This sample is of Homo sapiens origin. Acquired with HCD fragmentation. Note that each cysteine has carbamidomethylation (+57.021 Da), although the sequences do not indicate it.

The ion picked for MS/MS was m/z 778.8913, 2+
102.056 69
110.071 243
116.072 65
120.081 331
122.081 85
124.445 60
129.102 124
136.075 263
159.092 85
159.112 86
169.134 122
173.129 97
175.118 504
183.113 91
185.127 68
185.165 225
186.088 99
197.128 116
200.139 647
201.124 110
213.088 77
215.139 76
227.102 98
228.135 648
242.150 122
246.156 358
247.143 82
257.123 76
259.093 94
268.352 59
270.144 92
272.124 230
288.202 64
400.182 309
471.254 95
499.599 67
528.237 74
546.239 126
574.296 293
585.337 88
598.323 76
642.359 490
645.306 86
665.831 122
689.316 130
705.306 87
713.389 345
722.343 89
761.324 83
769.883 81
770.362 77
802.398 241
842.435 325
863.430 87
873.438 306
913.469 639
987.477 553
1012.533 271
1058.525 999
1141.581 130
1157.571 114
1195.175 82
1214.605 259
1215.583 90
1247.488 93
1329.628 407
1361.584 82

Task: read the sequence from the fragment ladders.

The precursor ion (m/z 778.8913, charge 2+) has a neutral mass of 1555.768 Da.

y series, C-terminal end first, starting from the mass of water plus a proton (19.018):
y1 175.118: +156.100 = R
y2 246.156: +71.038 = A
y ion 574.296: +328.140 = an open gap
y ion 689.316: +115.020 = D
y ion 802.398: +113.082 = L/I
y ion 873.438: +71.040 = A
y ion 987.477: +114.039 = N
y ion 1058.525: +71.048 = A
y ion 1214.605: +156.080 = a gap, perhaps G + V
y ion 1329.628: +115.023 = D
From the last y ion to the intact peptide (MH+): 227.15 = a gap, perhaps A + R, or K + V

The b series is read from the N-terminus and starts from a proton (1.007):
b2 228.135: +227.128 = a gap, perhaps A + R, or L/I + N, or Q + V
b4 400.182: +172.047 = a gap, perhaps D + G

Given the precursor mass, the b ion at 400.182 and the y ion at 1214.605 break bonds that are 57.00 apart: G
Given the precursor mass, the b ion at 400.182 and the y ion at 1058.525 break bonds that are 99.08 apart: V

These singly charged ions give only part of the sequence: [gap 227.128]DGVANALD[gap 328.140]AR. Leu and Ile weigh the same, so both are written L.

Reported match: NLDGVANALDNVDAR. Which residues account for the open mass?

227.128 = NL (calculated 227.127)
328.140 = NVD (calculated 328.138)
Total: 1555.759 Da calculated, 1555.768 Da from the precursor.

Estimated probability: 99%
Marked peaks: {"175.118": "y1", "185.127": "internal AL", "186.088": "internal AN", "200.139": "a2", "228.135": "b2", "246.156": "y2", "257.123": "internal ANA", "272.124": "internal DGV", "400.182": "b4", "574.296": "y5", "689.316": "y6", "769.883": "parent-H2O++", "770.362": "parent-NH3++", "802.398": "y7", "873.438": "y8", "987.477": "y9", "1058.525": "y10", "1157.571": "y11", "1214.605": "y12", "1329.628": "y13"}